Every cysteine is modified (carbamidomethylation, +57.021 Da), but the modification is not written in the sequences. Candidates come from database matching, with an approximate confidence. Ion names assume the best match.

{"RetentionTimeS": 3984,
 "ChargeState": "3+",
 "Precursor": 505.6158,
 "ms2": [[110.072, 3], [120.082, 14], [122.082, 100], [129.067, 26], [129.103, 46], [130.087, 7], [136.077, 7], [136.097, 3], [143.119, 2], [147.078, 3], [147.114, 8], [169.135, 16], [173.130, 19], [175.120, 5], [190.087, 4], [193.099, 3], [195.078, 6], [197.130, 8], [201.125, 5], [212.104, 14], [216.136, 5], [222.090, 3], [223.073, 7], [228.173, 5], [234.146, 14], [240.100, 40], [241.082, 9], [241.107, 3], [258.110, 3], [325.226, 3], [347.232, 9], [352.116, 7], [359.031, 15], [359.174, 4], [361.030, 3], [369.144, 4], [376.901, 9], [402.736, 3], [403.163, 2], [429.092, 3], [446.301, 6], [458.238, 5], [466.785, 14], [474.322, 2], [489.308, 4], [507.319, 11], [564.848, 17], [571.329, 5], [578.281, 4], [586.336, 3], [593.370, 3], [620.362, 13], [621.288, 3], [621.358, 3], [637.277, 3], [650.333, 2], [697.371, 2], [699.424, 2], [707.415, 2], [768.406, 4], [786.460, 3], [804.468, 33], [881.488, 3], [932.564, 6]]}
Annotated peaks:
- 147.11: y_1 +K
- 234.15: y_2 +S
- 347.23: y_3 +I
- 446.30: y_4 +V
- 593.37: y_5 +F
- 707.42: y_6 +N
- 804.47: y_7 +P
- 402.74: y_7^2
- 932.56: y_8 +K
- 466.79: y_8^2
- 564.85: y_10^2 +PV
- 376.90: y_10^3
- 258.11: b_2 +EQ
- 129.10: y_1-H2O
- 130.09: y_1-NH3
- 216.14: y_2-H2O
- 786.46: y_7-H2O
- 507.32: y_9-H2O^2
- 620.36: y_11-H2O^2
- 240.10: b_2-H2O
- 241.08: b_2-NH3
- 369.14: b_3-H2O
- 325.23: internal PVK
- 359.17: internal PNF
- 571.33: internal PNFVI
- 120.08: immonium F
Peptide: EQEPVKPNFVISK
How sure: 0.99
Matched intensity: 48%
Bond coverage: 10 of 12
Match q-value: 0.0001
Precursor neutral mass: 1513.826 Da
Stretches of unproven order: E1-Q2, P4-V5

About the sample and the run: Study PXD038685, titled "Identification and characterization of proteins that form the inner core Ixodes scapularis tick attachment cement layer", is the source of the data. The study covers Ixodes scapularis and Oryctolagus cuniculus. Protease: trypsin. Recorded on Q Exactive HF.